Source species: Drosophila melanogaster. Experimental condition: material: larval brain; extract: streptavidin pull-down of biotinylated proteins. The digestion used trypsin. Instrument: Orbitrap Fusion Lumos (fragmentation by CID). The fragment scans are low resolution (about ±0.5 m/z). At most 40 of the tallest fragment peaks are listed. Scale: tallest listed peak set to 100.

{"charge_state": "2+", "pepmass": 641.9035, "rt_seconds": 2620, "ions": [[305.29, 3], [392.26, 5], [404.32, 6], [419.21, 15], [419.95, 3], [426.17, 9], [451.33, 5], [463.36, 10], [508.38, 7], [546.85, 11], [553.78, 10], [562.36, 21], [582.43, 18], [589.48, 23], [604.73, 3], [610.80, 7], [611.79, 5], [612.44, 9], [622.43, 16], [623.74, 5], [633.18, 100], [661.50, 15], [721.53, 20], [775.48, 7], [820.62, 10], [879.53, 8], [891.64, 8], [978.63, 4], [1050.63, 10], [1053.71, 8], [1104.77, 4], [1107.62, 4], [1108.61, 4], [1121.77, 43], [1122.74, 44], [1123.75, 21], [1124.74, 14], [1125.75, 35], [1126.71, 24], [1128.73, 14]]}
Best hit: [TMTpro]-SAVVNGK[TMTpro]
Chance of being right: 0.99
Also possible: none
Elemental formula: C44[13C]14H101N11[15N]4O16 | Calculated monoisotopic mass: 1281.7902 Da | Precursor mass error: +1.8 ppm | Matched intensity: 38% | Bond coverage: 6 of 6 | Order not fixed by the main ion series: none
Peak identities:
392.26	b1
451.33	y1
463.36	b2
508.38	y2
562.36	b3
622.43	y3
633.18	precursor-H2O++
661.50	b4
721.53	y4
775.48	b5
820.62	y5
891.64	y6